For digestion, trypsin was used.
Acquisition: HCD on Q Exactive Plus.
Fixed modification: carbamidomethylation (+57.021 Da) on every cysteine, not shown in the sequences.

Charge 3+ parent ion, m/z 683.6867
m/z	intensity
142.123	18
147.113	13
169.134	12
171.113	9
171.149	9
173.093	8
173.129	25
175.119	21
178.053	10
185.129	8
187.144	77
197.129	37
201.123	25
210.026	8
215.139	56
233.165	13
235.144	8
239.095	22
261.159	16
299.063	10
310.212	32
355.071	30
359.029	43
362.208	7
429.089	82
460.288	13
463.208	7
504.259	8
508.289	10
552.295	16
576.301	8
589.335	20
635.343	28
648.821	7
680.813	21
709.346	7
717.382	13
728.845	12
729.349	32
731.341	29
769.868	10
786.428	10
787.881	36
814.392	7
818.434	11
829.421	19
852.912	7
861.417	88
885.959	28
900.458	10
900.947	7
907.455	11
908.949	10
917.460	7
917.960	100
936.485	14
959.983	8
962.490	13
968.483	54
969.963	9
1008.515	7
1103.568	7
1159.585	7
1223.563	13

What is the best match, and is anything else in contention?
ITLFITHGGM[+15.9949]GSTQETALR
Probability correct: 0.99
Lower-ranked matches: -

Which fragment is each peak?
ion	m/z
TA internal	173.093
y1	175.119
AL internal	185.129
a2	187.144
b2-H2O	197.129
b2	215.139
LF-CO internal	233.165
LF internal	261.159
b3-H2O	310.212
TLF internal	362.208
y4	460.288
y5	589.335
y13-CH4SO++	648.821
y13++	680.813
y6	717.382
y14++	731.341
y15++	787.881
y7	818.434
y16-CH4SO++	829.421
y16-NH3++	852.912
y16++	861.417
y17-CH4SO++	885.959
y17-H2O++	908.949
y17++	917.960
y18-CH4SO++	936.485
y9	962.490
y18++	968.483
y12	1223.563

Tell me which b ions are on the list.
b2.

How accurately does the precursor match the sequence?
m/z (calc) = 683.6860; error = +1.1 ppm.

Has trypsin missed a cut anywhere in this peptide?
No.